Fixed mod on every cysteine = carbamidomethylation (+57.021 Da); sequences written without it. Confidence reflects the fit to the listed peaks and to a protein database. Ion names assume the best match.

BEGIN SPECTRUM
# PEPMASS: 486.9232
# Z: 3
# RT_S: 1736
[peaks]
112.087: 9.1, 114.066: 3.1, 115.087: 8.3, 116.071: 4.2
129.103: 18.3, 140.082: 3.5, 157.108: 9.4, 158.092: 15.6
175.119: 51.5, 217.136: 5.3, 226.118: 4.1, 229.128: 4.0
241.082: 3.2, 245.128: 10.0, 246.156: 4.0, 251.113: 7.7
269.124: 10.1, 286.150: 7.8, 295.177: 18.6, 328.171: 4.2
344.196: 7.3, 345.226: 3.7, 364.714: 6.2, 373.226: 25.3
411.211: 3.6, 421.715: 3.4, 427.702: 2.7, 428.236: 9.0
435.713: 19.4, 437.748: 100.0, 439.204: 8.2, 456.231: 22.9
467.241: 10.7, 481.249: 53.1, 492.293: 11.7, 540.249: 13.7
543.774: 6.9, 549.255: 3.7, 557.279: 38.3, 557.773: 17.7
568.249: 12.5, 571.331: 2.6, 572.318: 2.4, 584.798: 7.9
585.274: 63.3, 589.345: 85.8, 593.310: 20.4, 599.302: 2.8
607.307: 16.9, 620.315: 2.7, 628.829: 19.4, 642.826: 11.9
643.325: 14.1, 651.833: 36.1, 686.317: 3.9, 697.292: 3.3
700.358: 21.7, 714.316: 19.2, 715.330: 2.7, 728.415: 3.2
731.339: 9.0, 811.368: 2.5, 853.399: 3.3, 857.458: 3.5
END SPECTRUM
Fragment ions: imm R-NH3 at 112.087; y1-H2O at 157.108; y1-NH3 at 158.092; y1 at 175.119; int(PF-CO) at 217.136; y2-NH3 at 229.128; int(PF) at 245.128; y2 at 246.156; int(ER) at 286.150; y5^2 at 295.177; b4 at 328.171; int(PFV) at 344.196; y3 at 345.226; y6-NH3^2 at 364.714; y6^2 at 373.226; a5 at 428.236; b8^2 at 435.713; y7^2 at 437.748; b5-NH3 at 439.204; b5 at 456.231; prec-NH3^3 at 481.249; y4 at 492.293; b10-NH3^2 at 549.255; a6 at 557.279; b10^2 at 557.773; b6-NH3 at 568.249; y5-NH3 at 572.318; b6 at 585.274; y5 at 589.345; b11^2 at 607.307; b12^2 at 642.826; b12^2 13C at 643.325; y12^2 at 651.833; a7 at 686.317; b7-NH3 at 697.292; b7 at 714.316; y6-NH3 at 728.415; b8-NH3 at 853.399; y7-NH3 at 857.458
ID: RGGGQEERPFVAR
Conf.: 0.99
Competing matches: n/a
Intensity explained: 79%; Cleavages seen: 10 of 12; Source protein: Ketosamine-3-kinase (FN3KRP, Q9HA64); Protein's organism: Homo sapiens; Neutral mass: 1457.748 Da; Residues whose order the peaks leave open: none

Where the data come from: The analysed material came from Homo sapiens. Precursors were fragmented using HCD.